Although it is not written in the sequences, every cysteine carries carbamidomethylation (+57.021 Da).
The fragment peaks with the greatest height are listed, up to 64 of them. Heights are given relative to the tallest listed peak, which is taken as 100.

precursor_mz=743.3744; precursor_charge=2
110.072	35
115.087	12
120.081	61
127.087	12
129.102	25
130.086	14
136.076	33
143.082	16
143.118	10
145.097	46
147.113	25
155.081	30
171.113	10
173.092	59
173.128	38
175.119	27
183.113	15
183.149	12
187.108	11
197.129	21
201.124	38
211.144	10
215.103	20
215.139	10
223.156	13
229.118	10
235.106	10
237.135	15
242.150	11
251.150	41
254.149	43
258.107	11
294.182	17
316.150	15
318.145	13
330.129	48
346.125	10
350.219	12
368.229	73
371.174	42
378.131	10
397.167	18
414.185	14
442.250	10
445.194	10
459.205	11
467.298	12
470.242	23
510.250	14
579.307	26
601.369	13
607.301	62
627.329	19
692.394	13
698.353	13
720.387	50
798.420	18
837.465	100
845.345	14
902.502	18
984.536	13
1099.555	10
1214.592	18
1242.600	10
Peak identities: y3+ = 368.23, y4+ = 467.30, y5+ = 627.33, y7+ = 837.47, y8+ = 984.54, y9+ = 1099.56, y10+ = 1214.59, b2+ = 173.09, y3-H2O+ = 350.22, b2-H2O+ = 155.08, b3-H2O+ = 254.15, a2+ = 145.10, TVD internal = 316.15, VDD internal = 330.13, PLC internal = 371.17, DDF internal = 378.13, CVH internal = 397.17, PLCV internal = 470.24, LCVH internal = 510.25, PLCVH internal = 607.30, PLCVHL internal = 720.39, imm. H = 110.07, imm. F = 120.08
Possible identities: {"ATVDDFPLCVHLV": 0.99}
Theoretical neutral mass: 1484.7334 Da
Share of listed intensity explained: 55%
Bond coverage: 8 of 12
Measured neutral mass: 1484.734 Da
Peptide ends: one end was not made by the enzyme

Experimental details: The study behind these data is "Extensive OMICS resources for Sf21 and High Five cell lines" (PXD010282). The study covers Spodoptera frugiperda and Trichoplusia ni. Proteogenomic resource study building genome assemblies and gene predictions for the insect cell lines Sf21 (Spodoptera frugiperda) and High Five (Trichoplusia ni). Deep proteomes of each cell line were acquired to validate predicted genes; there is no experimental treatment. Sample details: strain: Sf21; material: cells; extract: tryptic peptides, high pH reversed-phase prefractionated; method: MaxQuant Andromeda peak list, HCD FTMS. Protease for the digest: trypsin. Fragment peaks have been charge-reduced to 1+ wherever their charge could be determined.